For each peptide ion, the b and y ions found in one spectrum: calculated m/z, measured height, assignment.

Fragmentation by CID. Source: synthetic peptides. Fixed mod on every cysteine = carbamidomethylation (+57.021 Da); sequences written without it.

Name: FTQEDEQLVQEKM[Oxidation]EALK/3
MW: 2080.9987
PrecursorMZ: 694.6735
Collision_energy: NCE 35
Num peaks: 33
249.123 7 b2
260.197 1 y2
304.160 1 y5(2+)
331.234 1 y3
368.207 1 y6(2+)
377.182 1 b3
432.728 1 y7(2+)
460.277 1 y4
496.758 7 y8(2+)
506.225 3 b4
546.292 6 y9(2+)
602.834 7 y10(2+)
607.312 1 y5
621.251 2 b5
731.385 11 y12(2+)
735.407 1 y6
750.294 1 b6
788.898 16 y13(2+)
811.872 1 b13(2+)
853.419 53 y14(2+)
864.450 1 y7
876.393 2 b14(2+)
878.353 1 b7
911.912 1 b15(2+)
917.449 100 y15(2+)
967.972 17 y16(2+)
968.454 17 b16(2+)
991.437 1 b8
992.508 2 y8
1090.505 1 b9
1091.577 1 y9
1204.661 1 y10
1218.564 1 b10

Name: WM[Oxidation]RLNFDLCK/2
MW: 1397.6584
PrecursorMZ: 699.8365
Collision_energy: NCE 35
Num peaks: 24
307.143 29 y2
334.122 2 b2
359.179 2 b5(2+)
398.687 1 y6(2+)
420.228 81 y3
455.229 3 y7(2+)
490.223 11 b3
490.226 11 b7(2+)
533.279 7 y8(2+)
535.254 25 y4
546.768 9 b8(2+)
603.307 8 b4
606.797 3 y9(2+)
626.784 6 b9(2+)
682.323 55 y5
717.350 7 b5
796.366 8 y6
864.419 12 b6
909.450 10 y7
979.445 100 b7
1065.551 6 y8
1092.530 43 b8
1212.586 1 y9
1252.560 24 b9

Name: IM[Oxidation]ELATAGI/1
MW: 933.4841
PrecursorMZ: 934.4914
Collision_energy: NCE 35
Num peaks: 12
261.127 1 b2
361.208 1 y4
390.169 14 b3
432.245 2 y5
503.253 11 b4
545.329 4 y6
574.291 29 b5
674.372 8 y7
675.338 18 b6
746.375 100 b7
803.397 24 b8
821.407 4 y8

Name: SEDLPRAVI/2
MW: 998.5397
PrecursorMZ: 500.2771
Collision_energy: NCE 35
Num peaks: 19
217.082 18 b2
229.658 2 y4(2+)
231.170 4 y2
278.184 1 y5(2+)
302.207 2 y3
332.109 28 b3
385.196 7 b7(2+)
392.240 6 y7(2+)
434.730 100 b8(2+)
445.193 61 b4
456.761 13 y8(2+)
458.309 5 y4
542.246 4 b5
555.361 91 y5
668.445 16 y6
698.347 5 b6
769.384 10 b7
783.472 46 y7
868.452 32 b8

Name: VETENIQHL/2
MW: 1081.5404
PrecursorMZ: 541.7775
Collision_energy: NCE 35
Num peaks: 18
229.118 34 b2
269.161 14 y2
330.166 6 b3
377.198 1 y6(2+)
397.219 18 y3
427.722 20 y7(2+)
459.209 5 b4
476.230 23 b8(2+)
492.243 5 y8(2+)
510.303 16 y4
573.251 4 b5
624.346 16 y5
686.336 10 b6
753.389 13 y6
814.394 7 b7
854.437 100 y7
951.453 1 b8
983.479 3 y8

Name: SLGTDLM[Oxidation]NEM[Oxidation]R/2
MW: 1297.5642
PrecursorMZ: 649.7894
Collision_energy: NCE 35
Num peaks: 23
201.123 6 b2
258.145 7 b3
322.154 11 y2
356.641 1 y5(2+)
359.193 8 b4
413.183 2 y6(2+)
451.197 10 y3
470.697 4 y7(2+)
474.219 11 b5
521.221 12 y8(2+)
549.731 100 y9(2+)
565.240 33 y4
587.304 7 b6
606.273 6 y10(2+)
712.275 36 y5
734.339 8 b7
825.359 32 y6
848.382 3 b8
940.386 33 y7
977.424 5 b9
1041.434 8 y8
1098.455 35 y9
1124.460 3 b10

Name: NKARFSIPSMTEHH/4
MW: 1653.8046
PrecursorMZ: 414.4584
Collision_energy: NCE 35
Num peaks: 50
141.398 1 y3(3+)
147.071 1 y2(2+)
156.077 15 y1
157.433 2 b4(3+)
175.080 1 y4(3+)
211.593 1 y3(2+)
218.760 1 y5(3+)
235.466 3 b6(3+)
235.645 3 b4(2+)
243.145 2 b2
247.771 1 y6(3+)
262.117 22 y4(2+)
273.161 1 b7(3+)
280.122 1 y7(3+)
293.136 6 y2
305.512 2 b8(3+)
309.180 1 b5(2+)
327.637 11 y5(2+)
334.522 12 b9(3+)
346.827 5 y9(3+)
352.696 2 b6(2+)
371.153 2 y6(2+)
378.203 3 b10(3+)
409.238 5 b7(2+)
419.679 3 y7(2+)
422.178 9 y3
454.899 1 b12(3+)
457.764 8 b8(2+)
470.283 2 b4
471.563 6 y12(3+)
476.221 3 y8(2+)
500.586 9 b13(3+)
501.280 100 b9(2+)
514.261 9 y13(3+)
519.737 1 y9(2+)
523.226 67 y4
566.800 41 b10(2+)
593.271 1 y10(2+)
617.324 4 b11(2+)
617.352 4 b5
654.266 8 y5
671.322 1 y11(2+)
681.845 4 b12(2+)
704.384 1 b6
706.841 1 y12(2+)
741.298 2 y6
817.468 3 b7
838.351 1 y7
914.521 1 b8
1001.553 1 b9

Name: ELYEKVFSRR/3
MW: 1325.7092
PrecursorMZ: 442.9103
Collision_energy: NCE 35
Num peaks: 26
166.114 1 y2(2+)
175.119 4 y1
209.630 1 y3(2+)
243.134 2 b2
283.164 13 y4(2+)
331.220 1 y2
332.171 1 b5(2+)
332.698 23 y5(2+)
396.746 55 y6(2+)
406.197 1 b3
418.252 3 y3
455.239 1 b7(2+)
461.267 57 y7(2+)
498.755 1 b8(2+)
535.240 1 b4
542.799 100 y8(2+)
565.320 2 y4
576.806 7 b9(2+)
599.341 2 y9(2+)
663.335 1 b5
664.389 1 y5
762.403 1 b6
792.484 1 y6
909.472 1 b7
996.504 1 b8
1152.605 1 b9